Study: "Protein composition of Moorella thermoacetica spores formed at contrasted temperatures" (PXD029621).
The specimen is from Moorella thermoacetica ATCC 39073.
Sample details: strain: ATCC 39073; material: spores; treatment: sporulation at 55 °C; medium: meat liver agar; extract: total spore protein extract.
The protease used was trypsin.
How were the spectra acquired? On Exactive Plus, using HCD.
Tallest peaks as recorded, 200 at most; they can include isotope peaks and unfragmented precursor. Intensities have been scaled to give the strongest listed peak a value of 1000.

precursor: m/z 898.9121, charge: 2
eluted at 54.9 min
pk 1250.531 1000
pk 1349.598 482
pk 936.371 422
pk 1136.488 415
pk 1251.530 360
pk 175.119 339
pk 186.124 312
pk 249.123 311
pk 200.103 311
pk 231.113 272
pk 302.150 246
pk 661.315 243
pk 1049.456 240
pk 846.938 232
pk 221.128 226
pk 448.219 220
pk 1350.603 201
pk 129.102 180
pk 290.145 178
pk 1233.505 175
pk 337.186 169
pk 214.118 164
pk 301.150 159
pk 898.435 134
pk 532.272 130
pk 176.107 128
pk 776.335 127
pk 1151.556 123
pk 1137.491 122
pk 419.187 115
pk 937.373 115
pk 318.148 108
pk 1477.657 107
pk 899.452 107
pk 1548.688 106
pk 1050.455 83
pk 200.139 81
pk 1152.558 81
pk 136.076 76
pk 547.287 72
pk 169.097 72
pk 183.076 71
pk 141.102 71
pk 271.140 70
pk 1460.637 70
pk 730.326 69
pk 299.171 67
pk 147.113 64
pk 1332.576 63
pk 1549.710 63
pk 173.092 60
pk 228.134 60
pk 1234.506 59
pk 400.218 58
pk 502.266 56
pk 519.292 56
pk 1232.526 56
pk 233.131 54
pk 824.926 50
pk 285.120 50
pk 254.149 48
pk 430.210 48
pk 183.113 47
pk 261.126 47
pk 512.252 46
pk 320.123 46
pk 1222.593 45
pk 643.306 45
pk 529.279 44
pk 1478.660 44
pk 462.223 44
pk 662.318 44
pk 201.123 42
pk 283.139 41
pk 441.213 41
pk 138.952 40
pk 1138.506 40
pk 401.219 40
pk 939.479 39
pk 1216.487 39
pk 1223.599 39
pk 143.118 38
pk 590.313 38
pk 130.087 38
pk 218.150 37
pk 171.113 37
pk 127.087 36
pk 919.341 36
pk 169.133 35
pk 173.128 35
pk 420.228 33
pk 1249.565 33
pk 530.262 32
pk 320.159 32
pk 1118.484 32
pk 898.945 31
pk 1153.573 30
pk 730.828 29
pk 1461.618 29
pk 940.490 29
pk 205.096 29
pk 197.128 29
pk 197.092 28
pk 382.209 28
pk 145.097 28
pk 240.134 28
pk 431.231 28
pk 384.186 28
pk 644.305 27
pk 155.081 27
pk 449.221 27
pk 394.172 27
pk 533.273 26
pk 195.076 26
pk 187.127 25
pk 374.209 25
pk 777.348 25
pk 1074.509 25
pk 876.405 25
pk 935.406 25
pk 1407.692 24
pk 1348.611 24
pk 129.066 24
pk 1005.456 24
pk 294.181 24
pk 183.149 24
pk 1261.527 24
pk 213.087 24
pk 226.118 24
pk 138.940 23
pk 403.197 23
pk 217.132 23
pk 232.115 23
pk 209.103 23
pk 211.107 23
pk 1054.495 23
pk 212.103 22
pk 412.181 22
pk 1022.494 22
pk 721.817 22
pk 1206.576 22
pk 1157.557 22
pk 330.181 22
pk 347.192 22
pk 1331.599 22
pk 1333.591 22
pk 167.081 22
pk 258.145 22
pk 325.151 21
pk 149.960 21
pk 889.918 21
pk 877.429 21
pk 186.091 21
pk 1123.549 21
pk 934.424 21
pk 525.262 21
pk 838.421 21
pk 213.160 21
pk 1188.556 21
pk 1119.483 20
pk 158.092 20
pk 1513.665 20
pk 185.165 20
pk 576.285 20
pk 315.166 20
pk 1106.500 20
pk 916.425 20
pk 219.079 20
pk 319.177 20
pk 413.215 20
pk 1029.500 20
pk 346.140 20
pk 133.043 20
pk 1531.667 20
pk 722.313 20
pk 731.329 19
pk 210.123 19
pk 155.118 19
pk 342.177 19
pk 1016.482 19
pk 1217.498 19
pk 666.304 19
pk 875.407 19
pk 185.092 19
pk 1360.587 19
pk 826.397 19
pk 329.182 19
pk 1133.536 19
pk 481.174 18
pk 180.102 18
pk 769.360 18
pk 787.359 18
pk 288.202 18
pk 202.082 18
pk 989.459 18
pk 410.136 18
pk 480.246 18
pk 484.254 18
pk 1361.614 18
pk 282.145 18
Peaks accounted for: 175.119 is y1 | 290.145 is y2 | 419.187 is y3 | 532.272 is y4 | 661.315 is y5 | 776.335 is y6 | 936.371 is y7 | 1049.456 is y8 | 1250.531 is y10 | 1349.598 is y11 | 1477.657 is y12 | 1548.688 is y13 | 249.123 is b2 | 320.159 is b3 | 448.219 is b4 | 547.287 is b5 | 158.092 is y1-NH3 | 643.306 is y5-H2O | 919.341 is y7-NH3 | 1232.526 is y10-H2O | 1233.505 is y10-NH3 | 1331.599 is y11-H2O | 1332.576 is y11-NH3 | 666.304 is y11-H2O^2+ | 1460.637 is y12-NH3 | 730.326 is y12-H2O^2+ | 1531.667 is y13-NH3 | 231.113 is b2-H2O | 302.150 is b3-H2O | 430.210 is b4-H2O | 529.279 is b5-H2O | 530.262 is b5-NH3 | 1118.484 is b10-H2O | 1361.614 is b12-NH3 | 221.128 is a2 | 519.292 is a5 | 145.097 is int. TA-CO | 155.081 is int. TA-H2O | 173.092 is int. TA | 173.128 is int. SL-CO | 183.113 is int. SL-H2O | 186.124 is int. VN-CO | 200.103 is int. AQ | 200.139 is int. QV-CO | 201.123 is int. SL | 202.082 is int. NS | 214.118 is int. VN | 228.134 is int. QV | 283.139 is int. TAQ-H2O | 299.171 is int. AQV | 301.150 is int. TAQ | 315.166 is int. NSL | 342.177 is int. QVN | 400.218 is int. TAQV | 413.215 is int. AQVN | 133.043 is C(cam) immonium | 187.127 is int. VN-CO M+1 | 232.115 is b2-H2O M+1 | 449.221 is b4 M+1 | 533.273 is y4 M+1 | 644.305 is y5-H2O M+1 | 662.318 is y5 M+1 | 730.828 is y12-H2O^2+ M+1 | 731.329 is y12-H2O^2+ M+2 | 937.373 is y7 M+1 | 1050.455 is y8 M+1 | 1119.483 is b10-H2O M+1 | 1234.506 is y10-NH3 M+1 | 1251.530 is y10 M+1 | 1350.603 is y11 M+1 | 1478.660 is y12 M+1
Best candidate: FTAQVNSLC(cam)DELEDR, probability 0.99
Modifications: carbamidomethylation on C9 | Calculated monoisotopic mass: 1795.8047 Da | Error: +2.8 ppm | Explained intensity: 61% | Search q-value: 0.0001 | Measured neutral mass: 1795.810 Da | Residues the ladder does not order: F1-T2, N6-S7